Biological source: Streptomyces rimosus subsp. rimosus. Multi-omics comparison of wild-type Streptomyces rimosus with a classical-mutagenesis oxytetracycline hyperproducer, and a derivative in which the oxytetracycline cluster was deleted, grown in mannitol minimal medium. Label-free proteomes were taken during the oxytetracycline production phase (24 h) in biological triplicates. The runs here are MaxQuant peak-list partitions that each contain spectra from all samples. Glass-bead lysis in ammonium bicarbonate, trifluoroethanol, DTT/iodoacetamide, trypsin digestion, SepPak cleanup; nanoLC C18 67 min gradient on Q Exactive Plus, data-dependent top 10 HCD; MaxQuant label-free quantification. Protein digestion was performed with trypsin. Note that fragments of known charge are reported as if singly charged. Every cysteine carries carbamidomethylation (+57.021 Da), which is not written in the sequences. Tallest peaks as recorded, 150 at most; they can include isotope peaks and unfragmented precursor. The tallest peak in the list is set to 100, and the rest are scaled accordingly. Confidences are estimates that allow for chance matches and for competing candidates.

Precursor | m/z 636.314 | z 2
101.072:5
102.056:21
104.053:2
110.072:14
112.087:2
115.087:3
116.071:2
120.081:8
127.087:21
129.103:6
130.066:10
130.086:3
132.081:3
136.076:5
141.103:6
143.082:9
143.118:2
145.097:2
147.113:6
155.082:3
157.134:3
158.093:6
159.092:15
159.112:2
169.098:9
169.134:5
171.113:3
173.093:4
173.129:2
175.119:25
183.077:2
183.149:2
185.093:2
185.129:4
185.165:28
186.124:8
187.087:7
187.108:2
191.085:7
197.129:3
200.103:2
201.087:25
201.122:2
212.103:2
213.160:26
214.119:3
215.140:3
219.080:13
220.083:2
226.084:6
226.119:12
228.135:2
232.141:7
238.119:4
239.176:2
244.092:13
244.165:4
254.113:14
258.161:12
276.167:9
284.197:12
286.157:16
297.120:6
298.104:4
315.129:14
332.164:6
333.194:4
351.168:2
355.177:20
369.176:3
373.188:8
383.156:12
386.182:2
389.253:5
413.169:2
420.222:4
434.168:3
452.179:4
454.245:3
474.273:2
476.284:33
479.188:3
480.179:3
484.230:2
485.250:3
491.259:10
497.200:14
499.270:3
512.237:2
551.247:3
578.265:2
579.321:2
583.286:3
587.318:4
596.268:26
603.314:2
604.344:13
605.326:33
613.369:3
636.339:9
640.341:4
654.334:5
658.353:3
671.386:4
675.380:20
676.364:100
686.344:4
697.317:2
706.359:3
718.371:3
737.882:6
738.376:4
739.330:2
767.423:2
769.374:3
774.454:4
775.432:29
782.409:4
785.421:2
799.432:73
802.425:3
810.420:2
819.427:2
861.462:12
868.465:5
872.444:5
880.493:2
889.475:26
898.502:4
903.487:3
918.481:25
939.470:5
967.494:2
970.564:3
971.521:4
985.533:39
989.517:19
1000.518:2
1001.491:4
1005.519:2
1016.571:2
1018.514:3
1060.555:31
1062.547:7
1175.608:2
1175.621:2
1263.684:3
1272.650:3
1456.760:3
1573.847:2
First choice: (pyro)-QAAENVAESLTR
Probability: 99%
Lower-ranked matches: none found
Backbone bonds with an ion: 10 of 11; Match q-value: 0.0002; Observed mass: 1270.613 Da
Peak annotations:
y1	175.119
y2	276.167
y3	389.253
y4	476.284
y5	605.326
y6	676.364
y7	775.432
y8	889.475
y9	1018.514
b2	183.077
b3	254.113
b4	383.156
b5	497.200
b6	596.268
y1-NH3	158.093
y5-H2O	587.318
y6-H2O	658.353
y8-NH3	872.444
y9-NH3	1001.491
b5-H2O	479.188
b5-NH3	480.179
a2	155.082
a3	226.119
int(AEN-H2O)	297.120
int(AEN)	315.129
imm. Q	101.072
imm. E	102.056
imm. R-NH3	112.087